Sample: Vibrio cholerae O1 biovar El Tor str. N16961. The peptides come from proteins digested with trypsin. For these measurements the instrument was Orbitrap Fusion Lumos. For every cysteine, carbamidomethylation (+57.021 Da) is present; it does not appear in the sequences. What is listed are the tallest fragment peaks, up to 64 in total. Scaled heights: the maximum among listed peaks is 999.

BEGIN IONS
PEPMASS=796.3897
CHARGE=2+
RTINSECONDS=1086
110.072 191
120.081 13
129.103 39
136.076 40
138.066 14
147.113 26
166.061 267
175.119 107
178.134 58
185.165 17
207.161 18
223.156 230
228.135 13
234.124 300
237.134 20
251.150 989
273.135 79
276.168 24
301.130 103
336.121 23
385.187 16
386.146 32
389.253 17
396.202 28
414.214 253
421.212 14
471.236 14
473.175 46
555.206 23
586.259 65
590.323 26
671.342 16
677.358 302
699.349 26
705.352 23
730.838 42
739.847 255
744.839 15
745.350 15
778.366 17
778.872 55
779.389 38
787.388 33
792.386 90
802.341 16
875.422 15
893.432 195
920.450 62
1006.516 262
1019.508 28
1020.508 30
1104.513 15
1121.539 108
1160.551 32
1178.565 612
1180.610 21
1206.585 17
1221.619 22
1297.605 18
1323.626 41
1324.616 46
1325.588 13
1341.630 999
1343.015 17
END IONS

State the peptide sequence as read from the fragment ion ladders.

Precursor m/z 796.3897 at 2+ works out to 1590.765 Da neutral mass.

y series (read from the C-terminus; start 19.018, water plus a proton):
y1 175.119: +156.101 = R
y2 276.168: +101.049 = T
y3 389.253: +113.085 = L/I
y5 590.323: +201.070 = a gap that could be N + S
y6 677.358: +87.035 = S
y7 792.386: +115.028 = D
y8 893.432: +101.046 = T
y9 1006.516: +113.084 = L/I
y10 1121.539: +115.023 = D
y11 1178.565: +57.026 = G
y12 1341.630: +163.065 = Y
Last y ion to whole peptide (MH+): 250.14 = a gap that could be H + L/I

For the b series, read from the N-terminus and start from a proton (1.007):
b2 251.150: +250.143 = a gap that could be H + L/I
b3 414.214: +163.064 = Y
b4 471.236: +57.022 = G
b5 586.259: +115.023 = D
b6 699.349: +113.090 = L/I

Combined: <gap 250.143>YGDLTDS<gap 201.070>LTR. These steps give only the mass of each gap. L = Leu or Ile.

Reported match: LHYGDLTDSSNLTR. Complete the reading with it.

Gap 250.143 -> LH (250.143)
Gap 201.070 -> SN (201.075)
Total: 1590.764 Da calculated, 1590.765 Da from the precursor.

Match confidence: high, 99%
Peaks accounted for: 1341.63 -> y12 | 251.15 -> b2 | 1178.57 -> y11 | 677.36 -> y6 | 1006.52 -> y9 | 739.85 -> y13²⁺ | 414.21 -> b3 | 223.16 -> a2 | 893.43 -> y8 | 110.07 -> immonium H | 1121.54 -> y10 | 175.12 -> y1 | 301.13 -> internal HY | 792.39 -> y7 | 273.14 -> internal HY-CO | 586.26 -> b5 | 473.18 -> internal HYGD | 730.84 -> y13-H2O²⁺ | 1323.63 -> y12-H2O | 136.08 -> immonium Y | 787.39 -> parent-H2O²⁺ | 1160.55 -> y11-H2O | 396.20 -> b3-H2O | 699.35 -> b6 | 590.32 -> y5 | 276.17 -> y2 | 336.12 -> internal YGD | 389.25 -> y3 | 1104.51 -> y10-NH3 | 875.42 -> y8-H2O | 471.24 -> b4 | 228.14 -> internal NL